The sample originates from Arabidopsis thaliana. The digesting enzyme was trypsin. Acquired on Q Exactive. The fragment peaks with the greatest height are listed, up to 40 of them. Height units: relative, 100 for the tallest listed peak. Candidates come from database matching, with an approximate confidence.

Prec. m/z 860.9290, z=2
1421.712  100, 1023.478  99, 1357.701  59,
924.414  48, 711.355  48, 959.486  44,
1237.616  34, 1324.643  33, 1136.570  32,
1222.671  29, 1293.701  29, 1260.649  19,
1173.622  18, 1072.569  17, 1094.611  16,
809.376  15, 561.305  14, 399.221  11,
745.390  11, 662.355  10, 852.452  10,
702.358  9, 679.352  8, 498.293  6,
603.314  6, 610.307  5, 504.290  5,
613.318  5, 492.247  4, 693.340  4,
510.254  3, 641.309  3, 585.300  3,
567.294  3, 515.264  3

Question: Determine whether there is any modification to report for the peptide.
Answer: Affirmative: oxidation on M10.

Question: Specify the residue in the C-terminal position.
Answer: K (lysine).

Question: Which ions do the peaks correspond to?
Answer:
498.293: int. PSTIV
504.290: y4
561.305: y5
610.307: y11-H2O++
613.318: int. PSTIVD
662.355: y6
679.352: y13-CH4SO++
702.358: y13-H2O++
711.355: y13++
745.390: y7-CH4SO
809.376: y7
924.414: y8
959.486: y9-CH4SO
1023.478: y9
1072.569: y10-CH4SO
1136.570: y10
1173.622: y11-CH4SO
1237.616: y11
1260.649: y12-CH4SO
1324.643: y12
1357.701: y13-CH4SO
1421.712: y13

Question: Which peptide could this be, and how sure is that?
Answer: VAEPSTIVDM[+15.9949]TGPYPK
Confidence: almost certain

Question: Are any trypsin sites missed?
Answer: None.

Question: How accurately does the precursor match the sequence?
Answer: Calculated m/z 860.9267 implies an error of +2.6 ppm.

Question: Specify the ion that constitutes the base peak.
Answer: That's y13 at m/z 1421.712, in other words the last 13 residues (PSTIVDMTGPYPK), charge 1+.

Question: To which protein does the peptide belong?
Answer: Threonylcarbamoyl-AMP synthase (At3g01920, A0A1I9LM38), residues 288 to 303 (shared; other genes: 3).